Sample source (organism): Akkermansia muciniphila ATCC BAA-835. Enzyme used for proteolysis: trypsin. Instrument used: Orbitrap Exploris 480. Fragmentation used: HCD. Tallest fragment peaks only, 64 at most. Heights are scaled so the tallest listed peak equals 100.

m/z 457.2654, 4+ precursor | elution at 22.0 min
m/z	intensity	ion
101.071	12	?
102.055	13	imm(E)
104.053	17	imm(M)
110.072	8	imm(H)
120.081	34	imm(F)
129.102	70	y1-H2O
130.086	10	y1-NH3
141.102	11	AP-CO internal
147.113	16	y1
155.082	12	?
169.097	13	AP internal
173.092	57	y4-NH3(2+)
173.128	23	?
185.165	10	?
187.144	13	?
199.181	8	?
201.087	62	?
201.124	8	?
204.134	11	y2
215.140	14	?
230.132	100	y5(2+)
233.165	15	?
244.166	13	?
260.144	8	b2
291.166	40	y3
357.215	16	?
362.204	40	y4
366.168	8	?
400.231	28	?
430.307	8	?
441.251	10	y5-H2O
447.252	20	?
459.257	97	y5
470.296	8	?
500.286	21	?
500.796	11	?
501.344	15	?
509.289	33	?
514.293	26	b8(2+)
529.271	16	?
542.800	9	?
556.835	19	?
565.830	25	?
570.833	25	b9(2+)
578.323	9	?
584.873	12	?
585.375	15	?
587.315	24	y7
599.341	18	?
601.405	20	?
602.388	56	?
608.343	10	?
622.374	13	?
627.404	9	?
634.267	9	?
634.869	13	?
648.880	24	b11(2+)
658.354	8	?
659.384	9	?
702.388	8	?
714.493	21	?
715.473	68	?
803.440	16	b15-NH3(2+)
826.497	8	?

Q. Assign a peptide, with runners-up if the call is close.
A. MKELKHFILVGAPASGK (0.99)

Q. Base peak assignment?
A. Assignment for m/z 230.132: y5(2+), i.e. the last 5 residues (PASGK), charge 2+.

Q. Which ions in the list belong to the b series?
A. b2, b8, b9 and b11.

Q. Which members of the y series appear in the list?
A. y1, y2, y3, y4, y5 and y7.

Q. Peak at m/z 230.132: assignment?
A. Peak m/z 230.132 -> y5(2+): the last 5 residues (PASGK), charge 2+.